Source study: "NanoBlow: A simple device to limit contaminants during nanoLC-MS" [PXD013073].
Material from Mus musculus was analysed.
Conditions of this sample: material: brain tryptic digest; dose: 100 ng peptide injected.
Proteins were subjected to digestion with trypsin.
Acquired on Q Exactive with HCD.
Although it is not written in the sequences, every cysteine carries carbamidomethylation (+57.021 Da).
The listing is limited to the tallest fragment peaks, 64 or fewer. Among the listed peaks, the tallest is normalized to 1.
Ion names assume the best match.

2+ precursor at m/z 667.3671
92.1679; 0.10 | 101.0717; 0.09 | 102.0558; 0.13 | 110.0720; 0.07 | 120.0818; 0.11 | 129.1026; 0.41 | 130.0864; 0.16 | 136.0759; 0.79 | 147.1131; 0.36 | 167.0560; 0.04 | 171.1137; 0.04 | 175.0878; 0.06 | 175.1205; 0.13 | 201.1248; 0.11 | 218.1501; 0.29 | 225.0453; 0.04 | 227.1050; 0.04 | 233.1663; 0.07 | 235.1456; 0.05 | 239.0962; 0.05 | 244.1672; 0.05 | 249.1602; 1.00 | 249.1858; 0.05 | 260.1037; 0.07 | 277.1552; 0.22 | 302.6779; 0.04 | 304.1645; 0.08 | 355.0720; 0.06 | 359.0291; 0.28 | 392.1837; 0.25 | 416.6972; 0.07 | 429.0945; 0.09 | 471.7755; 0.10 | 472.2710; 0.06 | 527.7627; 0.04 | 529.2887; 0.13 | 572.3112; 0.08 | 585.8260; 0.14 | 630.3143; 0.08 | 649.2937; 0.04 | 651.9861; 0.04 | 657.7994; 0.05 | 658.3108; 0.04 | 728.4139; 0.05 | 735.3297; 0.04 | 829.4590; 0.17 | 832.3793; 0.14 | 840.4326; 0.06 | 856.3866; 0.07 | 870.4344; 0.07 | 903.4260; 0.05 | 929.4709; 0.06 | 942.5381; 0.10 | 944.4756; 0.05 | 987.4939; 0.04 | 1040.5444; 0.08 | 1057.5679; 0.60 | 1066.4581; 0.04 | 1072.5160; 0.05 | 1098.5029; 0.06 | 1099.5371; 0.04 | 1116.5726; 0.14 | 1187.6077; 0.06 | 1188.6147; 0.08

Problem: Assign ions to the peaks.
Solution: 101.07 immonium Q, 102.06 immonium E, 129.10 y1-H2O, 130.09 y1-NH3, 136.08 immonium Y, 147.11 y1, 201.12 y2-NH3, 218.15 y2, 249.16 a2, 277.16 b2, 392.18 b3, 471.78 y8++, 529.29 y9++, 572.31 y5, 585.83 y10++, 728.41 y6, 829.46 y7, 942.54 y8, 1040.54 y9-NH3, 1057.57 y9, 1099.54 b9-NH3, 1116.57 b9, 1187.61 b10, 1188.61 b10 iso1

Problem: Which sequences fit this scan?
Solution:
1) YIDITRPQEAK	99%

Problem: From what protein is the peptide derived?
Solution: Reticulon-1 (Rtn1, Q8K0T0), residues 196 to 206.